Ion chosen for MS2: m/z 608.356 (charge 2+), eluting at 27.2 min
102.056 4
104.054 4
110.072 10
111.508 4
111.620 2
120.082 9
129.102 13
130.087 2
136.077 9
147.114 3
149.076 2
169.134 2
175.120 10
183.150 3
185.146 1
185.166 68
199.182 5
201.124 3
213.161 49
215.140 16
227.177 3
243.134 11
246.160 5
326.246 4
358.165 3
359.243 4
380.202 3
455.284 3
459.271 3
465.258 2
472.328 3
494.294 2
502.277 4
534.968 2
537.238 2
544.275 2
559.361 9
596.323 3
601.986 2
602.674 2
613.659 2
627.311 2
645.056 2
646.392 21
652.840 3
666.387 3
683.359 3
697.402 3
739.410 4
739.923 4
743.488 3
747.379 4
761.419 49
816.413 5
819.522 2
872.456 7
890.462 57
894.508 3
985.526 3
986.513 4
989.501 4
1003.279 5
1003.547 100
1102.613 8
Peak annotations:
m/z 175.120: y1
m/z 246.160: y2
m/z 359.243: y3
m/z 472.328: y4
m/z 559.361: y5
m/z 646.392: y6
m/z 761.419: y7
m/z 890.462: y8
m/z 1003.547: y9
m/z 502.277: y9++
m/z 1102.613: y10
m/z 213.161: b2
m/z 326.246: b3
m/z 455.284: b4
m/z 872.456: y8-H2O
m/z 986.513: y9-NH3
m/z 185.166: a2
m/z 199.182: internal LL-CO
m/z 201.124: internal SL
m/z 215.140: internal LE-CO
m/z 227.177: internal LL
m/z 243.134: internal LE
m/z 358.165: internal LED
m/z 102.056: imm(E)
Call: LVLEDSSLLAR
ID confidence: 0.99
Formula: C53H94N14O18
Calculated monoisotopic mass: 1214.6871 Da
Matched intensity: 76%
Bond coverage: 10 of 10
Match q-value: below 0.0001
Protein: DNA primase (dnaG, A0A8S0XDF1)
Protein positions: 494-504
Taxon: Acididesulfobacillus acetoxydans
Measured neutral mass: 1214.697 Da

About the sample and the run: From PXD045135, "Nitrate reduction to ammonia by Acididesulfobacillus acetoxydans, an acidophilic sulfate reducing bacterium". Sample organism: Acididesulfobacillus acetoxydans. Acididesulfobacillus acetoxydans, an acidophilic sulfate reducer, was grown with nitrate or sulfate as electron acceptor to find enzymes of dissimilatory nitrate reduction to ammonium. Comparative proteomics of four biological replicates per condition was performed. Experimental condition: strain: DSM 29876; material: cells; medium: anoxic basal medium with glycerol and yeast extract; time: mid-exponential phase; treatment: nitrate as electron acceptor (20 mM nitrate). Cleaved with trypsin. Fragmentation: HCD; instrument: Orbitrap Exploris 480.